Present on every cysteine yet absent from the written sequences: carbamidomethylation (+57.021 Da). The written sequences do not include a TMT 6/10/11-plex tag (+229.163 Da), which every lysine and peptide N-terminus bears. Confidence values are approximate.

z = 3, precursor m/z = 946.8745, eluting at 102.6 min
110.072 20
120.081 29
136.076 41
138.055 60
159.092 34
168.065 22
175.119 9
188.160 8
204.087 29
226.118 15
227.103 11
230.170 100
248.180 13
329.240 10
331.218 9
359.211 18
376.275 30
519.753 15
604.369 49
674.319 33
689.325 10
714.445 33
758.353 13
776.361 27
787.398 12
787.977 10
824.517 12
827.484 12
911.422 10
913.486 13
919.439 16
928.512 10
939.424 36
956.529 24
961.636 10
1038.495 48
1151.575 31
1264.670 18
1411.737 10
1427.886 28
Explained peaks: 376.28 (y1), 604.37 (y3), 961.64 (y4), 1427.89 (y8), 714.45 (y8^2), 787.98 (y9^2), 359.21 (b1), 689.33 (b4), 776.36 (b5), 939.42 (b6), 1038.50 (b7), 1151.58 (b8), 1264.67 (b9), 1411.74 (b10), 758.35 (b5-18), 331.22 (a1), 226.12 (int PQ), 824.52 (int PQLQK), 120.08 (imm(F)), 136.08 (imm(Y)), 230.17 (cleaved tag)
Likeliest peptide: ESENSYVILFPQLQKPMK, firm
Modified residues: only the fixed ones | Explained intensity: 62% | Bond coverage: 11 of 17 | Observed mass: 2837.602 Da | Order not fixed by the main ion series: S2-N4, P11-Q14, P16-M17

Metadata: organism=Canis lupus familiaris. The sample: material: blood plasma. Protease for the digest: trypsin. The mass spectrometer used for acquisition was Q Exactive Plus.